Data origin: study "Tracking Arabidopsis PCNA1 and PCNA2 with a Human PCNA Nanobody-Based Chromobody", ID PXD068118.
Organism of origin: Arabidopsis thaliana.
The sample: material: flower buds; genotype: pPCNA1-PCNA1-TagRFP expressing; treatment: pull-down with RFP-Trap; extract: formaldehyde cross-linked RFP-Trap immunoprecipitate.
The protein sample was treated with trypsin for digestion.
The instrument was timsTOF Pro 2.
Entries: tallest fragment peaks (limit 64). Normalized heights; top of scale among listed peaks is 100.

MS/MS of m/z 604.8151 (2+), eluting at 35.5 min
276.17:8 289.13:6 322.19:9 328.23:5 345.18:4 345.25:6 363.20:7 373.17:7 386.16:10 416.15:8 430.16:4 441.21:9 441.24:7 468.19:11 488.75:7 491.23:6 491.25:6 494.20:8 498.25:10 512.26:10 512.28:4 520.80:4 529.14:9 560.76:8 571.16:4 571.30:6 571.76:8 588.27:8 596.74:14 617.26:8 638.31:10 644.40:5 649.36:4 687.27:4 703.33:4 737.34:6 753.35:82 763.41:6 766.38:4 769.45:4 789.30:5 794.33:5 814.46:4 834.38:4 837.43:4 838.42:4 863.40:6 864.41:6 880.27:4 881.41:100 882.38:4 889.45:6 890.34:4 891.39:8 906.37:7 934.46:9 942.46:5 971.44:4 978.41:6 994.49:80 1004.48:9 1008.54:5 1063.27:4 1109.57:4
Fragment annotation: y3 = 363.20 | y4 = 491.25 | y6 = 753.35 | y7 = 881.41 | y7++ = 441.21 | y8 = 994.49 | b3 = 328.23 | b5 = 571.30 | y7-H2O = 863.40 | y8-H2O++ = 488.75 | y7-H2O M+1 = 864.41
Putative IDs:
* TIIQDFQSTR (99%)
Mass error: -3.4 ppm | Explained intensity: 49% | Backbone bonds with an ion: 6 of 9 | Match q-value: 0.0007 | Precursor neutral mass: 1207.616 Da | Order not shown by the fragments: T1-I2, S8-R10